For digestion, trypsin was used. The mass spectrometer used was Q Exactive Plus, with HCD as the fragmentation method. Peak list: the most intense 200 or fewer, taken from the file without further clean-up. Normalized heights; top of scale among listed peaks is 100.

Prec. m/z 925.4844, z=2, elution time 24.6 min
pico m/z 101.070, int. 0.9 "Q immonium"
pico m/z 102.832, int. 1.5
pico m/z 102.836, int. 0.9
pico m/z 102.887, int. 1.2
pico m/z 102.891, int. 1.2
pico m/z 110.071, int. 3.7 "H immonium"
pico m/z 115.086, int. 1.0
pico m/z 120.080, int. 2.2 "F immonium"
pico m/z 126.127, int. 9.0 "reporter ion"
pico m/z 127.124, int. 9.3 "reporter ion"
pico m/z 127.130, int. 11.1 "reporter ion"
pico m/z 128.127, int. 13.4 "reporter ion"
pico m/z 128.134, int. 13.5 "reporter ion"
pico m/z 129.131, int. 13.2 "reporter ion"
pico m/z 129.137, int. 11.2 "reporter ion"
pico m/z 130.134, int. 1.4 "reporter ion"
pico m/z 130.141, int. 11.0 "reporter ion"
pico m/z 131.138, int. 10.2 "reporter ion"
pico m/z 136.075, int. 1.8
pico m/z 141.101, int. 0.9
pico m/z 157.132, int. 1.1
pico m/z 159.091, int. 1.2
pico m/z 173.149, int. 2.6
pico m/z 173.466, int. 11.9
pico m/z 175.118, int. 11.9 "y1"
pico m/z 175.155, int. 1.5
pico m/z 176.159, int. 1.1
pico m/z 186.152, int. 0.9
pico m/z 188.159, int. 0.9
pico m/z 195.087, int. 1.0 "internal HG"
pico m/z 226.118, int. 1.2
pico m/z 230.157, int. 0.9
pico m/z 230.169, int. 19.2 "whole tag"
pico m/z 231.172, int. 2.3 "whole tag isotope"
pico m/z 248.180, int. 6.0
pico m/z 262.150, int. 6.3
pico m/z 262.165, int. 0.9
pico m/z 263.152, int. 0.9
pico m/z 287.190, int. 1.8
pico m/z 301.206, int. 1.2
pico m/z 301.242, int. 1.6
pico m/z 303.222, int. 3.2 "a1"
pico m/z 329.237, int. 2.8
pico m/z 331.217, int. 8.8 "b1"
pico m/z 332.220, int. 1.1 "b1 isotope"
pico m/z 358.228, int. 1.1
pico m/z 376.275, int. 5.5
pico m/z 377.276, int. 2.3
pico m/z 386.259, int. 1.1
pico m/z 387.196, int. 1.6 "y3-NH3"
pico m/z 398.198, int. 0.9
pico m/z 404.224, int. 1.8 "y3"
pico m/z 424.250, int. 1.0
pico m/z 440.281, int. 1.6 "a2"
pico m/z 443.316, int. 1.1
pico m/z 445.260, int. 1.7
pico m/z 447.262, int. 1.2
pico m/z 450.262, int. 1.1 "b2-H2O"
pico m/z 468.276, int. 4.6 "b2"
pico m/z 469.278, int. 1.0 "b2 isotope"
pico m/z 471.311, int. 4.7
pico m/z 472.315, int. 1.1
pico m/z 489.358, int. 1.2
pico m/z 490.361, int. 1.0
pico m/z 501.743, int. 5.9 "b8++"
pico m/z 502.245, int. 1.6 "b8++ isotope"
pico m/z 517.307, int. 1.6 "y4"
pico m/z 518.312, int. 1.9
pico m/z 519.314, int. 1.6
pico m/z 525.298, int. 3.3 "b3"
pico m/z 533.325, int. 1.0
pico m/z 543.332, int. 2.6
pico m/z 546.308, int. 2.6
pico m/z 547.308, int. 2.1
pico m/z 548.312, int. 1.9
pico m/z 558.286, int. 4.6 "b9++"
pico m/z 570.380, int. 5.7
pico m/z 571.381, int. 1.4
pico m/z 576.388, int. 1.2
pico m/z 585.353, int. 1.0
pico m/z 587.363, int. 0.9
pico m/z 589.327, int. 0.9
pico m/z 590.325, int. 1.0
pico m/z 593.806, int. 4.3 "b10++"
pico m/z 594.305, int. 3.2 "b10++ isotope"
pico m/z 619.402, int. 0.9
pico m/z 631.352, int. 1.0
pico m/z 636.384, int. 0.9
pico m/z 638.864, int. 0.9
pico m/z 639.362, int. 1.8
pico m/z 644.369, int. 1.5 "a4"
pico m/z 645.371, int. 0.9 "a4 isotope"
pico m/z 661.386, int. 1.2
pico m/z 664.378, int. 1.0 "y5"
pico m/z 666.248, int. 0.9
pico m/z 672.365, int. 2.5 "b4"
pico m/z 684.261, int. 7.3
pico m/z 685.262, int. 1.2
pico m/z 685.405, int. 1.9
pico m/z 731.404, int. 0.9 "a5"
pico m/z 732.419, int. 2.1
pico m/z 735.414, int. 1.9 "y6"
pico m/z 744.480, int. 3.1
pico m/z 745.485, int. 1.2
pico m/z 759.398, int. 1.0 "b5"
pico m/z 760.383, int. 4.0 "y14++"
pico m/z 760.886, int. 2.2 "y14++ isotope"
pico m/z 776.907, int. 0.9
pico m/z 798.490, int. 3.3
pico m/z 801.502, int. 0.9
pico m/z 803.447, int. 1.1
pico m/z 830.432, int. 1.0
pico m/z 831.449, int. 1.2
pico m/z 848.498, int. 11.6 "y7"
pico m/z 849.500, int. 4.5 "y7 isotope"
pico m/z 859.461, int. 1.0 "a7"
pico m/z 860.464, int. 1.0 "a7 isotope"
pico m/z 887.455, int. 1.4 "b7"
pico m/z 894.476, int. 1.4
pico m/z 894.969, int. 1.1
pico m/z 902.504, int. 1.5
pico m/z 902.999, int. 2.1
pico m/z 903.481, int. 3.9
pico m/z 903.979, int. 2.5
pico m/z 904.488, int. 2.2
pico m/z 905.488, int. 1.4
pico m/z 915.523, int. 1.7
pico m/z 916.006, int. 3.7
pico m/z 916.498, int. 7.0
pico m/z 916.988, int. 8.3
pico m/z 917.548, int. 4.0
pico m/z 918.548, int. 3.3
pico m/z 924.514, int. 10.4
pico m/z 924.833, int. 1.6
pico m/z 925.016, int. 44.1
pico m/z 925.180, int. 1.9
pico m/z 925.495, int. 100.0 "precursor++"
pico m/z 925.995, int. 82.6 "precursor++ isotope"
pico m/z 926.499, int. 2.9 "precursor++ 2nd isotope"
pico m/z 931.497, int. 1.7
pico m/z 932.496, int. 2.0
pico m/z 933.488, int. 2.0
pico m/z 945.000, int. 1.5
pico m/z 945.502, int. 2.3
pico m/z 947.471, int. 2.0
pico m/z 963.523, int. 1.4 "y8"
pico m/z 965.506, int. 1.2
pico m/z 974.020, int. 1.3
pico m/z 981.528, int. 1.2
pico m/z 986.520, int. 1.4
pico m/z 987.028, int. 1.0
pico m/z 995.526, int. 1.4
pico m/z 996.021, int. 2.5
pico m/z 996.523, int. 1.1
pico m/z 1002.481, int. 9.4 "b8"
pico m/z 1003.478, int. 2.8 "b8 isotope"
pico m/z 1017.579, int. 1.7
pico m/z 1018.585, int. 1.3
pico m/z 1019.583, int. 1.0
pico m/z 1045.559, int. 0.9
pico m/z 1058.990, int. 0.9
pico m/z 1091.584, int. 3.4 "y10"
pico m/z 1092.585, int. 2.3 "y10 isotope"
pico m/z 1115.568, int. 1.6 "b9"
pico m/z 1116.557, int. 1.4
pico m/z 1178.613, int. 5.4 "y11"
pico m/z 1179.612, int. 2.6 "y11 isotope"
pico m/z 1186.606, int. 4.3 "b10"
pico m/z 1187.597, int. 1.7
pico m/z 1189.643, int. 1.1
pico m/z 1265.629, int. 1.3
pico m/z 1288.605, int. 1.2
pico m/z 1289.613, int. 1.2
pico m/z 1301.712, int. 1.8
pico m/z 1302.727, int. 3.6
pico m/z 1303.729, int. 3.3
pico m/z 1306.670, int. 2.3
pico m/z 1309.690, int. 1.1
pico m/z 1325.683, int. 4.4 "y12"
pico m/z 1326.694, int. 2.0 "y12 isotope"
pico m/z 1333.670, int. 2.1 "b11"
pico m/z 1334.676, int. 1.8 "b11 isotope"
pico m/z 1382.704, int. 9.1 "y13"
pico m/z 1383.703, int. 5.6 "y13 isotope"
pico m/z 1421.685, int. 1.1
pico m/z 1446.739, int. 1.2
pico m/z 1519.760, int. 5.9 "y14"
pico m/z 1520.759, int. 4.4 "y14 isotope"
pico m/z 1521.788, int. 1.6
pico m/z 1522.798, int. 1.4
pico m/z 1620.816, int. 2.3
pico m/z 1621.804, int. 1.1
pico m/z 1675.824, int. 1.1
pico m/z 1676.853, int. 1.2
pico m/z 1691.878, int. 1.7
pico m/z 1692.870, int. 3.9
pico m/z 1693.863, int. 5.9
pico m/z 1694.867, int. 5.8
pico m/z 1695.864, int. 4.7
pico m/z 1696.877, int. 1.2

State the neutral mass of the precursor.
Applying (m/z − 1.00728) × 2 yields 1848.954 Da.

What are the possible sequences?
  (+229.16)-THGFSGADLAFITQR: good, 90%

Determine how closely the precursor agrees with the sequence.
m/z (calc) = 925.4915; error = -7.7 ppm.